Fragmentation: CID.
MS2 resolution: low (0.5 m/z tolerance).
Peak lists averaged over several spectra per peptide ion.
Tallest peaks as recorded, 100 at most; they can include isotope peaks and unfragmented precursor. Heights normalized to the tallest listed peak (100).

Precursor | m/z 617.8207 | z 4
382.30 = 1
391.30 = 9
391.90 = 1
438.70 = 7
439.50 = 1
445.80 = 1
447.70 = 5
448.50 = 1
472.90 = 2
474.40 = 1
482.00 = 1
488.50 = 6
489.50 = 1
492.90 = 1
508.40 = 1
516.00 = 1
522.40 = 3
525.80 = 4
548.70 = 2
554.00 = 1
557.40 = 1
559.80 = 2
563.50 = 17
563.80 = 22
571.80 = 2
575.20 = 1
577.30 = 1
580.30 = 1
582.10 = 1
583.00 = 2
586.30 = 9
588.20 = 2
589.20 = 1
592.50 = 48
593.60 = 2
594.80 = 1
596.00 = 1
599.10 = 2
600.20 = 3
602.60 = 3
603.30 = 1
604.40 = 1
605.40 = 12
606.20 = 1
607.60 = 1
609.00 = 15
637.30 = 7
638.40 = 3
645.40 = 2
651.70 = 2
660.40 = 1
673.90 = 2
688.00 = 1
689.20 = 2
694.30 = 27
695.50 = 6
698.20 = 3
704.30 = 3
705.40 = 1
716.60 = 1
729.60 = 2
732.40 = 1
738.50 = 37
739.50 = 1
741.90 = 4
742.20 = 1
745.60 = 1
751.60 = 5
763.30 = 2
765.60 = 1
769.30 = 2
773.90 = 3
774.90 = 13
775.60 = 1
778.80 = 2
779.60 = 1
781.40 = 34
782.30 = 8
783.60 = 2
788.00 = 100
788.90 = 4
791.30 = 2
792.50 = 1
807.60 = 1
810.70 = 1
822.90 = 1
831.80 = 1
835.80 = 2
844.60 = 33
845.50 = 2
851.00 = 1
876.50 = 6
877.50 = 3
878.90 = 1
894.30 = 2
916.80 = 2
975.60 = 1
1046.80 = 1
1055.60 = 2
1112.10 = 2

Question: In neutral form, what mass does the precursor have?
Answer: 2467.254 Da, which is the difference m/z − 1.00728 multiplied by 4.

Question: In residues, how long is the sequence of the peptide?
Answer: The peptide is 22 residues long.

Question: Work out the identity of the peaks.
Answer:
637.30	y5
694.30	y6 +G
781.40	y7 +S
391.30	y7++
522.40	b9++
571.80	b10++ +V
645.40	b11++ +F
738.50	b13++ +GE
788.00	b14++ +V
844.60	b15++ +L
563.50	b15+++
592.50	b16+++ +S
1055.60	b19++ +GYD
1112.10	b20++ +I
774.90	b21+++ +V
876.50	y8-H2O
605.40	b17-H2O+++
638.40	y5 isotope
782.30	y7 isotope

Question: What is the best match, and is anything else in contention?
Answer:
  TPWLDGHHVVFGEVLSGYDIVK | 0.99

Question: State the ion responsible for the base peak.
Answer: You are looking at b14++ at m/z 788.00, which corresponds to the first 14 residues (TPWLDGHHVVFGEV), charge 2+.

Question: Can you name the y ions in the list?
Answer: y5, y6 and y7.

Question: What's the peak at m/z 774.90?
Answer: It is b21+++ at m/z 774.90: the first 21 residues (TPWLDGHHVVFGEVLSGYDIV), charge 3+.